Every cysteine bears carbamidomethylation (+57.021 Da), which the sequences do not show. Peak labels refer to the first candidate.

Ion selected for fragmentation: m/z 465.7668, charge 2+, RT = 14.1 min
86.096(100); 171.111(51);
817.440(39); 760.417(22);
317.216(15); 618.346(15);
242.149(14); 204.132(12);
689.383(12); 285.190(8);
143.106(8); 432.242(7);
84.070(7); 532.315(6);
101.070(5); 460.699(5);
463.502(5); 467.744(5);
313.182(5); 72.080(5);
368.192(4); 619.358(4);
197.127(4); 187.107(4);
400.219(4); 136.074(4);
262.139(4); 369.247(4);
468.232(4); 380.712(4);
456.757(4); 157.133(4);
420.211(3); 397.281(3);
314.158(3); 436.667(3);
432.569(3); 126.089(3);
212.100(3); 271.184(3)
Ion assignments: 86.096 (immonium L/I), 171.111 (b2), 817.440 (y9), 760.417 (y8), 317.216 (y3), 618.346 (y6), 242.149 (b3), 204.132 (y2), 689.383 (y7), 285.190 (a4), 432.242 (y4), 313.182 (b4), 72.080 (immonium V), 187.107 (y2-NH3), 400.219 (b5), 380.712 (y8^2), 456.757 (p-H2O^2)
Match: LGAASVDLGK 99%
Mods: none | Formula: C40H71N11O14 | Theoretical neutral mass: 929.5182 Da | Precursor mass error: +0.9 ppm | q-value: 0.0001 | Observed mass: 929.519 Da | Residues the ladder does not order: G9-K10

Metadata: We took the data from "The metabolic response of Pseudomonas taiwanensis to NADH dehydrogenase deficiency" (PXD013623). Taxon: Pseudomonas taiwanensis. Cells sampled at OD600 0.5, 2.5 and after glucose depletion; proteins extracted from biomass and prepared for shotgun proteomics by a published protocol; LC-MS on an Agilent 6550 iFunnel Q-TOF. Sample details: strain: VLB120; material: cells. The protease here was trypsin. Measurements were performed with 6550 iFunnel Q-TOF LC/MS as the instrument.